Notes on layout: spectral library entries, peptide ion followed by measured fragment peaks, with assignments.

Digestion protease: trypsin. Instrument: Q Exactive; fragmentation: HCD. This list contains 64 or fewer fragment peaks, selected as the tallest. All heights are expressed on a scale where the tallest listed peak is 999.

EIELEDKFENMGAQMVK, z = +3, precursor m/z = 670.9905
147.112 128 = y1
188.533 93
197.129 558
215.140 999 = a2
225.125 146 = b2-H2O
226.120 138
243.133 328 = b2
246.181 151 = y2
295.292 116
341.480 133
354.164 193 = b3-H2O
388.162 143 = MGAQ internal
403.964 128
423.084 118
449.466 124
467.257 150 = b4-H2O
557.471 128
574.742 152
633.340 587 = y6
699.339 151 = y12²⁺
764.368 165 = y7
820.899 223
876.406 197 = y15-NH3²⁺
878.416 254 = y8
884.919 390 = y15²⁺
925.455 164
1007.443 204
1008.477 178
1154.528 193 = y10
1468.472 207
1589.255 196
1589.639 193
1606.504 184
Confidence: near certain